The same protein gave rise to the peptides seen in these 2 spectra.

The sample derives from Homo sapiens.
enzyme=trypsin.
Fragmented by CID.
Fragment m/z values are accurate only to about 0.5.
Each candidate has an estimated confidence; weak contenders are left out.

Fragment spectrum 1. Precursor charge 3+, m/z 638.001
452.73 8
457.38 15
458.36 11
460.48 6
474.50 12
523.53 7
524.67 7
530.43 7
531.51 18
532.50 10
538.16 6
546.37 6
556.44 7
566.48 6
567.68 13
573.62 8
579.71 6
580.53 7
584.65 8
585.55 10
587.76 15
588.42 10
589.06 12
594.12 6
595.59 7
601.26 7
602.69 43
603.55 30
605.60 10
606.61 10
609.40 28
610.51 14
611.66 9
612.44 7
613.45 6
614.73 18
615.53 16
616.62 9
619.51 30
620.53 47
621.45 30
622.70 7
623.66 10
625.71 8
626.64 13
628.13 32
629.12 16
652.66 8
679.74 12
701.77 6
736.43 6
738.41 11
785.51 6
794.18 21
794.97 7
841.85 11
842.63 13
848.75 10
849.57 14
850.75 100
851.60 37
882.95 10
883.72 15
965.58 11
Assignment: VILGAHQEVNLEPHVQE (prob. 98%)
Ion assignments: b9²⁺ or y8-H2O²⁺ at 474.50 | b10²⁺ at 531.51 | b11²⁺ at 587.76 | y5 at 609.40 | y5 isotope at 610.51 | y6 at 738.41 | y14²⁺ at 794.18 | y15²⁺ at 850.75 | b16²⁺ at 882.95 | y8 at 965.58

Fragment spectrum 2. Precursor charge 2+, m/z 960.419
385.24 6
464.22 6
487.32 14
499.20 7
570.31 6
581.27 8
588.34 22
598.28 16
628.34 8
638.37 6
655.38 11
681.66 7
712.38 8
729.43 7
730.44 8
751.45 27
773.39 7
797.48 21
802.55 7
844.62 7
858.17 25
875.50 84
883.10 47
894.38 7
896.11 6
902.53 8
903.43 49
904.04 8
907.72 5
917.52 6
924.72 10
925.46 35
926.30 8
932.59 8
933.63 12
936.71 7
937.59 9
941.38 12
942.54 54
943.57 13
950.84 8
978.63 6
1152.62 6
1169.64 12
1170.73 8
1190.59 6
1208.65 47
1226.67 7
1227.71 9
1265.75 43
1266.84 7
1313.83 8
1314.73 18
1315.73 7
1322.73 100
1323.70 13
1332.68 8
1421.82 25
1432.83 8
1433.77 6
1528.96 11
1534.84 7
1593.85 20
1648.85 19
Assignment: NPDGDVGGPWC[Propionamide]YTTNPR (prob. 90%)
Ion assignments: y4 at 487.32 | b5 at 499.20 | b6-NH3 at 581.27 | y5 at 588.34 | b6 at 598.28 | b7-NH3 at 638.37 | b7 at 655.38 | b8 at 712.38 | y6 at 751.45 | y14²⁺ at 797.48 | y16²⁺ at 903.43 | y7 at 925.46 | y7 isotope at 926.30 | b10-NH3 at 978.63 | b11-NH3 at 1152.62 | b11 at 1169.64 | b11 isotope at 1170.73 | y9-H2O at 1190.59 | y9 at 1208.65 | y10 at 1265.75 | y10 isotope at 1266.84 | b12-H2O at 1314.73 | y11 at 1322.73 | y11 isotope at 1323.70 | b12 at 1332.68 | y12 at 1421.82 | b14 at 1534.84 | y14 at 1593.85 | b15 at 1648.85

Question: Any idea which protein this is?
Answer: Plasminogen (PLG, P00747).

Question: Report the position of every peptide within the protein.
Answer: NPDGDVGGPWCYTTNPR (533-549), VILGAHQEVNLEPHVQE (635-651).

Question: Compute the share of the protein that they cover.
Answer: 34 out of 810 residues (4%).